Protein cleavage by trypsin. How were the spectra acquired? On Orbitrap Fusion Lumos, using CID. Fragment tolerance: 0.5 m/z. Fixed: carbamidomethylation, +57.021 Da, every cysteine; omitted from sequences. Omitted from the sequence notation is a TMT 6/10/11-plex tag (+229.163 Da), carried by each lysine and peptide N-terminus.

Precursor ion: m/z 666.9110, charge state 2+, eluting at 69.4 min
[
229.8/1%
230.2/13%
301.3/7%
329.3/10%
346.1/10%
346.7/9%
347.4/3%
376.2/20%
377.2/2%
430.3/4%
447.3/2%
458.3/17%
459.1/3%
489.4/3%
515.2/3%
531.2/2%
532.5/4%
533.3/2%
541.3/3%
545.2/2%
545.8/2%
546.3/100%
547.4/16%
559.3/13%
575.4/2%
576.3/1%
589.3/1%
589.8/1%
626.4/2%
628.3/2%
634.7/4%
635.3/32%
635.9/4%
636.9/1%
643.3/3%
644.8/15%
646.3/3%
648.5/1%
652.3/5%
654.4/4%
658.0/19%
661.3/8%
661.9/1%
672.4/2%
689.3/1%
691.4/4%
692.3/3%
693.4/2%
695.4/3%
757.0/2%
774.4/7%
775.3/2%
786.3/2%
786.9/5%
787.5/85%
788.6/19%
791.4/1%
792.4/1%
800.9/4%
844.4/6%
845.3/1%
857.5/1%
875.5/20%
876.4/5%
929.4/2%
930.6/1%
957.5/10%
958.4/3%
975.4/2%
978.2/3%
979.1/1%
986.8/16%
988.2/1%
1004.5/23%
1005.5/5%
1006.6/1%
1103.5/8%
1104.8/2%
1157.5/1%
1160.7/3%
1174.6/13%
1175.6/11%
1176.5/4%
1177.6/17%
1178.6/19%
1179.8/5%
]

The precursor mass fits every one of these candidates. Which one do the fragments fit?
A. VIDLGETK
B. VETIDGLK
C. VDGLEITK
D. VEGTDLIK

Choice B, VETIDGLK. b and y ion matches: 4 for A, 14 for B, 4 for C and 9 for D.

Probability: 0.99
Ion assignments: a1 301.3 | b1 329.3 | y1 376.2 | y1 13C 377.2 | a2 430.3 | b2 458.3 | b2 13C 459.1 | y2 489.4 | b3-H2O 541.3 | y3 546.3 | y3 13C 547.4 | b3 559.3 | y4-H2O 643.3 | b4-H2O 654.4 | prec-H2O^2+ 658.0 | y4 661.3 | b4 672.4 | y5 774.4 | y5 13C 775.3 | b5 787.5 | b5 13C 788.6 | b6 844.4 | b6 13C 845.3 | y6 875.5 | y6 13C 876.4 | b7 957.5 | b7 13C 958.4 | y7 1004.5 | y7 13C 1005.5